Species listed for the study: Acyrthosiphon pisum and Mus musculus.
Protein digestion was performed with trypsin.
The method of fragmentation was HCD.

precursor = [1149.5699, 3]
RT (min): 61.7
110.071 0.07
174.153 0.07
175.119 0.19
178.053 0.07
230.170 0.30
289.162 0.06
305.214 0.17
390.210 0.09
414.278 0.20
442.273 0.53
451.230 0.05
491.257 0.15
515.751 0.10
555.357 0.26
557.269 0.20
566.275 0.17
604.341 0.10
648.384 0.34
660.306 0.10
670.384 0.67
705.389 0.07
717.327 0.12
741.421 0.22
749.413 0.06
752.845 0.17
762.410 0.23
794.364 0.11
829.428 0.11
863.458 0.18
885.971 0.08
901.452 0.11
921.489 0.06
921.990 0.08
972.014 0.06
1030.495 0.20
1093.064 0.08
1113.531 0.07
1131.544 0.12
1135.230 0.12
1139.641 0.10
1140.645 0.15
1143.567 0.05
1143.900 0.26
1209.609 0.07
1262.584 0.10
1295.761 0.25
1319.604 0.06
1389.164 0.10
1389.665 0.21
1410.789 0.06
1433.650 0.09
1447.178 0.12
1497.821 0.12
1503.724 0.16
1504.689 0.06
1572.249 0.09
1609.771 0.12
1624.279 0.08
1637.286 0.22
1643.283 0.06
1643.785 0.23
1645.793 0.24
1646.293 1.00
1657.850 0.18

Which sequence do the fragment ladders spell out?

Precursor at m/z 1149.5699 and 3+, hence neutral mass 3445.688 Da.

The y series is read from the C-terminus and starts from water plus a proton (19.018):
y1 175.119: +156.101 = R
y2 289.162: +114.043 = N
y3 390.210: +101.048 = T
y4 491.257: +101.047 = T
y5 604.341: +113.084 = L/I
y6 705.389: +101.048 = T
y7 762.410: +57.021 = G
y8 863.458: +101.048 = T
y9 1295.761: +432.303 = K(+304.21)
y10 1410.789: +115.028 = D
y11 1497.821: +87.032 = S
y12 1657.850: +160.029 = C(+57.02)
Spacing between the final y ion and MH+: 1788.85 = unidentified residues

We read the b series from the N-terminus, starting from a proton (1.007):
b1 442.273: +441.266 = H with the terminal +304.21
b2 555.357: +113.084 = L/I
b3 670.384: +115.027 = D
b4 741.421: +71.037 = A
b5 901.452: +160.031 = C(+57.02)
b6 1030.495: +129.043 = E
b7 1131.544: +101.049 = T
b8 1262.584: +131.040 = M
b9 1319.604: +57.020 = G
b10 1433.650: +114.046 = N
b11 1504.689: +71.039 = A

Joining the ladders at b 1504.689 and y 1657.850: 285.16 = a gap, perhaps E + R, or V + W

These steps get as far as (tmtpro)-HLDAC(cam)ETMGNA[285.16]C(cam)SDK(tmtpro)TGTLTTNR, leaving the gaps open. L = Leu or Ile.

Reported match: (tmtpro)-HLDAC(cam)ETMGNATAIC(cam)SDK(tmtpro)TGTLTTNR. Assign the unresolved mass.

285.16 = TAI (calculated 285.169)
The whole peptide comes to 3445.689 Da, against 3445.688 measured.

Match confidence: 99%
What each peak is: 110.071 imm H, 175.119 y1, 289.162 y2, 305.214 tag ion, 390.210 y3, 414.278 a1, 442.273 b1, 451.230 b5++, 491.257 y4, 515.751 b6++, 555.357 b2, 557.269 b7-H2O++, 566.275 b7++, 604.341 y5, 648.384 y9++, 660.306 b9++, 670.384 b3, 705.389 y6, 717.327 b10++, 741.421 b4, 749.413 y11++, 752.845 b11++, 762.410 y7, 794.364 b12-H2O++, 829.428 y12++, 863.458 y8, 885.971 y13++, 901.452 b5, 921.489 y14++, 921.990 y14++ M+1, 972.014 y15++, 1030.495 b6, 1093.064 y18++, 1113.531 b7-H2O, 1131.544 b7, 1143.567 prec-H2O+++, 1143.900 prec-NH3+++, 1262.584 b8, 1295.761 y9, 1319.604 b9, 1389.164 y23++, 1389.665 y23++ M+1, 1410.789 y10, 1433.650 b10, 1497.821 y11, 1504.689 b11, 1657.850 y12